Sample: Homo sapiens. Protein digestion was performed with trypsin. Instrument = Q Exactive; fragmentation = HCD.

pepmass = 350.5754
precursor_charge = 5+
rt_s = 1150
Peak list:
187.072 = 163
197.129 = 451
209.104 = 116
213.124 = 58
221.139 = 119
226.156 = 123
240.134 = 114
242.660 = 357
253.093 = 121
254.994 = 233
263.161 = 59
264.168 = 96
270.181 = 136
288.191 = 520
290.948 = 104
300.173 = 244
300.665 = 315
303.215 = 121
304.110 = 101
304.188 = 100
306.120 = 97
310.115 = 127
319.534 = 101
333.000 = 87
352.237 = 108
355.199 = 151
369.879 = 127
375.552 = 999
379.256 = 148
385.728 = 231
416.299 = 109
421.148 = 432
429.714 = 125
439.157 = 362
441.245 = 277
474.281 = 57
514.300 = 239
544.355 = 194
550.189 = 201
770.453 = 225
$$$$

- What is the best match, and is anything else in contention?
  GEEGHDPKEPEQLRK 99%

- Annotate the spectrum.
  b2 at 187.072, y4-NH3^2 at 264.168, y2 at 303.215, b6-H2O^2 at 304.110, internal GHD at 310.115, internal PKE at 355.199, y9^3 at 375.552, y6^2 at 385.728, y3 at 416.299, internal EGHD at 439.157, y7-H2O^2 at 441.245, y8^2 at 514.300, y4 at 544.355, y6 at 770.453

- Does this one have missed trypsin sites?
  The chain stayed uncut after K8 and R14, which makes 2.

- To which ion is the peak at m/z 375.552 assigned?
  It is y9^3 at m/z 375.552: the last 9 residues (PKEPEQLRK), charge 3+.

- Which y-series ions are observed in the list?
  y2, y3, y4, y6, y8 and y9.